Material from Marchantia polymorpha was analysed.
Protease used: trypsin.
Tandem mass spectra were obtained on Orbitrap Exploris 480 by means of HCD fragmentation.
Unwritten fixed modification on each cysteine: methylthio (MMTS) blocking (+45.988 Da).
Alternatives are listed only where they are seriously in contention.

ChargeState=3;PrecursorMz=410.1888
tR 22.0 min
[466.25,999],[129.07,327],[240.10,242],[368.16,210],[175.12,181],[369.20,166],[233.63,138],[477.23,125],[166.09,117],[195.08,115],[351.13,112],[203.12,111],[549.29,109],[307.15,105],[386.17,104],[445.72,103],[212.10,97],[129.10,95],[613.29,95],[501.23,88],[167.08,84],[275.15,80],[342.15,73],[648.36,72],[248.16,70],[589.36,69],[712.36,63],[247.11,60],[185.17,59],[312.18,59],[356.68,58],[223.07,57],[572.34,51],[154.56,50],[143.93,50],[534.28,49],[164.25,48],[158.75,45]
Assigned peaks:
mz,ion
175.12,y1 +R
312.18,y2 +H
369.20,y3 +G
466.25,y4 +P
233.63,y4^2
613.29,y5 +M[Oxidation]
307.15,y5^2
712.36,y6 +V
356.68,y6^2
386.17,b3 +EQQ
549.29,y5-CH4SO
275.15,y5-CH4SO^2
648.36,y6-CH4SO
240.10,b2-H2O
368.16,b3-H2O
247.11,int. VM[Oxidation]
Top candidate: EQQMVM[Oxidation]PGHR
How sure: very strong, 99%
Mods: oxidation on M6; Precursor error: -3.5 ppm; Source protein: Translocon Sec61/SecY plug domain-containing protein (AXG93_3256s1600, A0A176VKI9); Location: 400-409; Organism: Marchantia polymorpha; Observed mass: 1227.545 Da